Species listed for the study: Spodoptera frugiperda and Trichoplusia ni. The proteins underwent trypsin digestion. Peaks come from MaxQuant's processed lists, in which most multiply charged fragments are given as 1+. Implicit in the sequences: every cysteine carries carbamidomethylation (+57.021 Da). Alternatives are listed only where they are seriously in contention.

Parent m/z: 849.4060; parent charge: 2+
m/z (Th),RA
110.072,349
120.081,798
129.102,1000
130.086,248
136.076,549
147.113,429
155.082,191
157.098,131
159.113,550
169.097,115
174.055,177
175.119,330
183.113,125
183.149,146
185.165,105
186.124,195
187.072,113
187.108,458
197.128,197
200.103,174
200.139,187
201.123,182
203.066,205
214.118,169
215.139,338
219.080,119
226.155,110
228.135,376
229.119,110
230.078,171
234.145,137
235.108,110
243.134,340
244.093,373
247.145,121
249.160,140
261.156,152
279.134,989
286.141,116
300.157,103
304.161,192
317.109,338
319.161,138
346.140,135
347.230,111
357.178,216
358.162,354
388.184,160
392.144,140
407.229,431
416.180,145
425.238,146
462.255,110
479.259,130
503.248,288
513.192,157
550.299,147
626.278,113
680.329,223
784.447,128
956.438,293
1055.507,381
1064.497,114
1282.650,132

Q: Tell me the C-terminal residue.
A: Lysine [K].

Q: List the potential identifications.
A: SDNVNIVFESMDLSK
Probability correct: 0.99

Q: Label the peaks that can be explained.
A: imm. F (120.081), y1-18 (129.102), y1-17 (130.086), y1 (147.113), b2 (203.066), y2 (234.145), b3 (317.109), y3 (347.230), a4 (388.184), b4 (416.180), y4 (462.255), b5-17 (513.192), b6-17 (626.278), y6 (680.329), y8 (956.438), y9 (1055.507)

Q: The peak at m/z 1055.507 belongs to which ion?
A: Peak at m/z 1055.507, assigned y9: the last 9 residues (VFESMDLSK), charge 1+.